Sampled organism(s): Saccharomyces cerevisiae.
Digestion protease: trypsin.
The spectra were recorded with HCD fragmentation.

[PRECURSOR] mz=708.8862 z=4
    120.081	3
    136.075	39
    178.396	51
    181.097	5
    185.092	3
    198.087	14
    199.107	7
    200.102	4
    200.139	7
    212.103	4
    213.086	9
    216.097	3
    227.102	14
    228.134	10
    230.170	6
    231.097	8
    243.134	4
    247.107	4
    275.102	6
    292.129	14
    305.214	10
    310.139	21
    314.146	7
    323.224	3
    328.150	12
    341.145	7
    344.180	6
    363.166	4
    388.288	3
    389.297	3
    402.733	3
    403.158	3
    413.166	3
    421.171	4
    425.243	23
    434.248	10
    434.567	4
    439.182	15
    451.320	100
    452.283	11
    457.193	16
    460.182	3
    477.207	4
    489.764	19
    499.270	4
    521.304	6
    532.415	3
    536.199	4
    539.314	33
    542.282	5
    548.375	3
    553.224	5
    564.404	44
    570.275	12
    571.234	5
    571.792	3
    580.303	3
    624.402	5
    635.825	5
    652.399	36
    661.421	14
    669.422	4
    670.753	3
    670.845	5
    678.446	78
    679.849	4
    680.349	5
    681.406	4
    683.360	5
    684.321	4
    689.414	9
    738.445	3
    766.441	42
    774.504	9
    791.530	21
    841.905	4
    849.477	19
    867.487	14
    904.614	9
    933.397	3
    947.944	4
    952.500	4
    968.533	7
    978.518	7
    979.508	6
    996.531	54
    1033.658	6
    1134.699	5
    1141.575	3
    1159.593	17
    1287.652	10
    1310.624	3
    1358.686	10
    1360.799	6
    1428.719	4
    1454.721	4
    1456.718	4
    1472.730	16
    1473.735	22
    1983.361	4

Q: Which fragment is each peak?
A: y1 +K(+304.21) (451.320); y2 +L (564.404); y3 +N (678.446); y4 +I (791.530); y5 +L (904.614); y6 +E (1033.658); y7 +T (1134.699); y9 +PE (1360.799); b1 +(+304.21)-F (452.283); b2 +S (539.314); b3 +L (652.399); b4 +N (766.441); b5 +T (867.487); b6 +E (996.531); b7 +Y (1159.593); b8 +Q (1287.652); b9 +A (1358.686); b10 +N (1472.730); y3-NH3 (661.421); y4-NH3 (774.504); b2-H2O (521.304); b5-H2O (849.477); b6-H2O (978.518); b6-NH3 (979.508); b7-H2O (1141.575); b10-H2O (1454.721); a3 (624.402); a4 (738.445); a6 (968.533); int(NT-H2O) (198.087); int(PE-CO) (199.107); int(QA) (200.102); int(LN-CO) (200.139); int(NP) (212.103); int(TE-H2O) (213.086); int(NT) (216.097); int(PE) (227.102); int(LN) (228.134); int(TE) (231.097); int(EL) (243.134); int(YQ) (292.129); int(PET-H2O) (310.139); int(QAN) (314.146); int(PET) (328.150); int(NPE) (341.145); int(TEL) (344.180); int(YQA) (363.166); int(EYQ-H2O) (403.158); int(EYQ) (421.171); int(PETE) (457.193); int(YQAN) (477.207); int(PETEL) (570.275); int(PETELI) (683.360); Imm-F (120.081); Imm-Y (136.075); intact tag (305.214); b10 iso1 (1473.735)

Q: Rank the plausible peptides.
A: {"(+304.21)-FSLNTEYQANPETELINLK(+304.21)": 0.99}

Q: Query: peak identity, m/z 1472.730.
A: m/z: 1472.730 | Ion: b10 | Description: the first 10 residues (FSLNTEYQAN), charge 1+

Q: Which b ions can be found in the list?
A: b1, b2, b3, b4, b5, b6, b7, b8, b9 and b10.

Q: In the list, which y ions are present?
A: y1, y2, y3, y4, y5, y6, y7 and y9.

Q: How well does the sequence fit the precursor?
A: Referenced to the computed m/z of 708.8873, the error is -1.6 ppm.